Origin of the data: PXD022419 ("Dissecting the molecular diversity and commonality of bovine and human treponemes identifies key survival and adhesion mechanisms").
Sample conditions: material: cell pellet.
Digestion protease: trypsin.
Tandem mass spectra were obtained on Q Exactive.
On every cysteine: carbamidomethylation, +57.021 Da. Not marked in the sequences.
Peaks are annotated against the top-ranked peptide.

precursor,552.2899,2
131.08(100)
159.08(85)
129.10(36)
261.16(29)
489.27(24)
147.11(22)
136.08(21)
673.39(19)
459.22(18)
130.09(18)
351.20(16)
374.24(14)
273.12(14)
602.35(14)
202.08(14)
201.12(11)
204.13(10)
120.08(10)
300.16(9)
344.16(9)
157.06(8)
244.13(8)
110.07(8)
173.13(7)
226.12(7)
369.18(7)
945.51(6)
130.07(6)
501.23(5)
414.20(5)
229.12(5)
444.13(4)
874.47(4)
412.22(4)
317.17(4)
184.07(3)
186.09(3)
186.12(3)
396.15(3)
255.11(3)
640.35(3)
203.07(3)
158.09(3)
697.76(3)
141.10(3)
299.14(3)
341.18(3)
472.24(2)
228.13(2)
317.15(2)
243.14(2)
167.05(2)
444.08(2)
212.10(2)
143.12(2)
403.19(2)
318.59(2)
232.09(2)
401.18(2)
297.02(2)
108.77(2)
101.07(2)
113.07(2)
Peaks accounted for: 147.11 [y_1], 261.16 [y_2], 374.24 [y_3], 489.27 [y_4], 602.35 [y_5], 673.39 [y_6], 874.47 [y_8], 945.51 [y_9], 159.08 [b_2], 317.15 [b_4], 129.10 [y_1-H2O], 130.09 [y_1-NH3], 243.14 [y_2-H2O], 244.13 [y_2-NH3], 472.24 [y_4-NH3], 212.10 [b_3-H2O], 299.14 [b_4-H2O], 131.08 [a_2], 158.09 [int. NA-CO], 184.07 [int. SN-H2O], 186.09 [int. NA], 201.12 [int. LD-CO], 202.08 [int. SN], 228.13 [int. IN], 229.12 [int. LD], 255.11 [int. ASN-H2O], 273.12 [int. ASN], 300.16 [int. ALD], 344.16 [int. AASN], 414.20 [int. NALD]
First choice: SAASNALDINK
Reliability: confident
Mass error: +3.1 ppm
Backbone bonds with an ion: 9 of 10